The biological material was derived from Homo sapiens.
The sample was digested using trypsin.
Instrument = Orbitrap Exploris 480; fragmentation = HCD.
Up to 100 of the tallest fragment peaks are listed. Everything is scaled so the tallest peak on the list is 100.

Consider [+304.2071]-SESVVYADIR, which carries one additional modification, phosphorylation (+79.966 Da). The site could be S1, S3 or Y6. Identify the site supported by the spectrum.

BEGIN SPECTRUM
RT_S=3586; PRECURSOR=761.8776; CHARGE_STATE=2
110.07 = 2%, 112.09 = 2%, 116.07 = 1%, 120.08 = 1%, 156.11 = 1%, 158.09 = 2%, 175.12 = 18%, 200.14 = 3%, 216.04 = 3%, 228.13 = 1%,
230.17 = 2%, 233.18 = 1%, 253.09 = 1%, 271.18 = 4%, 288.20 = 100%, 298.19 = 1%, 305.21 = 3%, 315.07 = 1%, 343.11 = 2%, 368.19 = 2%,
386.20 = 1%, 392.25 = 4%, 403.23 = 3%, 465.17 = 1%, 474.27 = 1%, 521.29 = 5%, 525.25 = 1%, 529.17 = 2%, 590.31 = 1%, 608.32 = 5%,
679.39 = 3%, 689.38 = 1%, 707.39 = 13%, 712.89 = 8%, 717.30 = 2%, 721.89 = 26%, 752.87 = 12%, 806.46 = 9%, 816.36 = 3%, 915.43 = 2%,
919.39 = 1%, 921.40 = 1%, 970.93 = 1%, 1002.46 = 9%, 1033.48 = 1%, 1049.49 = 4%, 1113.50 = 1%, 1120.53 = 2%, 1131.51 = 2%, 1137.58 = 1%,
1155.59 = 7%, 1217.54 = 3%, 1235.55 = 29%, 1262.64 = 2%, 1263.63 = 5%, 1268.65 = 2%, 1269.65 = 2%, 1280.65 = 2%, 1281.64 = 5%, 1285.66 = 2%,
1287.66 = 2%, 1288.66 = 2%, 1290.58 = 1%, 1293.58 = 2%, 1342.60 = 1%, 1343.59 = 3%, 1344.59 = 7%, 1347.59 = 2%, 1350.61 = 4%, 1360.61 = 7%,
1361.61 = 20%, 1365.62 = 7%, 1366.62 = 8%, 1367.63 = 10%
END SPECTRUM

The answer is Y6, corresponding to [+304.2071]-SESVVY[+79.9663]ADIR. Judged by b3 at 608.32, b4 at 707.39 and b5 at 806.46, the fit is to Y6 and not to S3. The ion evidence from b4 at 707.39, b5 at 806.46 and y8 at 1002.46 matches a modified Y6 and not a modification on S1.

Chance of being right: 99%
Assigned peaks: 112.09 imm R-NH3, 158.09 y1-NH3, 175.12 y1, 216.04 imm Y(ph), 271.18 y2-NH3, 288.20 y2, 305.21 intact tag, 315.07 internal-Y[+79.9663]A, 343.11 internal-VY[+79.9663], 386.20 y3-NH3, 392.25 b1, 403.23 y3, 474.27 y4, 521.29 b2, 529.17 internal-VY[+79.9663]AD, 590.31 b3-H2O, 608.32 b3, 679.39 a4, 689.38 b4-H2O, 707.39 b4, 712.89 parent-H3PO4++, 717.30 y5, 752.87 parent-H2O++, 806.46 b5, 816.36 y6, 915.43 y7, 1002.46 y8, 1049.49 b6, 1113.50 y9-H2O, 1120.53 b7, 1131.51 y9, 1217.54 b8-H2O, 1235.55 b8